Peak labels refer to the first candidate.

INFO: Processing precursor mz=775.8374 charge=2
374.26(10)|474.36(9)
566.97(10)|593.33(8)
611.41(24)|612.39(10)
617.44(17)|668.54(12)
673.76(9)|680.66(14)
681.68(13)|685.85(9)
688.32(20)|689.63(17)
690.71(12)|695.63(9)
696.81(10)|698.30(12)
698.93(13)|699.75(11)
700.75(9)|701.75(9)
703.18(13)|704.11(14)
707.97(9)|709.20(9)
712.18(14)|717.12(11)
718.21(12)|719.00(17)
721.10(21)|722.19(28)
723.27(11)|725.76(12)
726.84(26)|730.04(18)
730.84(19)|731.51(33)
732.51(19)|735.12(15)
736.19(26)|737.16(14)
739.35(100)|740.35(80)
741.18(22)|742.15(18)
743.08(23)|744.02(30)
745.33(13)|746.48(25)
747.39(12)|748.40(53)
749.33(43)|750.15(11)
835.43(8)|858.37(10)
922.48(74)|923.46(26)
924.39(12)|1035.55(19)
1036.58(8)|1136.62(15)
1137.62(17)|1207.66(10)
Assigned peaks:
  374.26 y4
  617.44 y5
  688.32 y6
  835.43 y7
  922.48 y8
  1035.55 y9
  1136.62 y10
  1207.66 y11
  712.18 y14^2
  731.51 y15-H2O^2
  611.41 b8-H2O
  612.39 b8-H2O+i
  923.46 y8+i
  1036.58 y9+i
Top candidate: AGAGSATLSM[Oxidation]AY[Phospho]AGAR
Estimated probability: 99%
Close rivals: none close
Modifications: oxidation on M10 and phosphorylation on Y12
Precursor mass error: +0.4 ppm
Backbone bonds with an ion: 9 of 15
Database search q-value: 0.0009
From protein: Malate dehydrogenase, mitochondrial (MDH2, P40926)
Protein's organism: Homo sapiens
Observed mass: 1549.660 Da
Residues whose order the peaks leave open: A1-G2, A3-S5, A13-R16

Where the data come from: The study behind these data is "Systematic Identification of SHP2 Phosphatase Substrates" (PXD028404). Sample organism: Homo sapiens. Sample conditions: strain: HEK293 SHP2 knockout; material: cells; genotype: SHP2 C459S/D425A substrate-trapping mutant; treatment: EGF; extract: global, PT66 phosphotyrosine antibody and PolyMAC enrichment. Digest: trypsin. MS instrument: LTQ Orbitrap Velos | fragmentation: CID. Fragment masses are of low resolution, good to about 0.5 m/z.